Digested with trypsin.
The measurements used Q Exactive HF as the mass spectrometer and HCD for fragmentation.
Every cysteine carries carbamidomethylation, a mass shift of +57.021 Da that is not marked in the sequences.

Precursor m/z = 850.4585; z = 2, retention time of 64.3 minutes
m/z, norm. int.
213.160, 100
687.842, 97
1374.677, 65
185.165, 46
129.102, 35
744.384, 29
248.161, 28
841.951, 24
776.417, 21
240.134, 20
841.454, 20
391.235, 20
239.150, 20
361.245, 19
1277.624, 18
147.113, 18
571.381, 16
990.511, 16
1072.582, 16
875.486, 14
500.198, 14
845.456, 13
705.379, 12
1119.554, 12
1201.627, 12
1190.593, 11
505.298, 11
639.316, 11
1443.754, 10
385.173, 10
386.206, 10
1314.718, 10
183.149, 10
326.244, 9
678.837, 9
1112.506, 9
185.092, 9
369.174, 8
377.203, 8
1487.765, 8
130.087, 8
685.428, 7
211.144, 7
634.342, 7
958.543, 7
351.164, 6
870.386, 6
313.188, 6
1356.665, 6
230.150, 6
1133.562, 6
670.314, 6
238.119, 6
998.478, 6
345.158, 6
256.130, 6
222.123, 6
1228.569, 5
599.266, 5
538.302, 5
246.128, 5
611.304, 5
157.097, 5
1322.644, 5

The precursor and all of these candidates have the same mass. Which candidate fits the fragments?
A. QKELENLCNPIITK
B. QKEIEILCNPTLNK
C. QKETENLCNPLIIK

Result: A, QKELENLCNPIITK.

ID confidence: high, 99%
Explained peaks: {"y(1)-H2O": 129.102, "y(1)-NH3": 130.087, "y(1)": 147.113, "y(2)-H2O": 230.150, "b(2)-H2O": 239.150, "b(2)-NH3": 240.134, "y(2)": 248.161, "y(3)": 361.245, "b(3)-NH3": 369.174, "b(3)": 386.206, "y(5)": 571.381, "b(5)-NH3": 611.304, "y(6)": 685.428, "precursor-H2O 2+": 841.454, "precursor-NH3 2+": 841.951, "y(7)": 845.456, "y(8)": 958.543, "y(9)": 1072.582, "b(9)-NH3": 1112.506, "y(10)": 1201.627, "y(11)": 1314.718, "b(11)-NH3": 1322.644, "y(12)": 1443.754}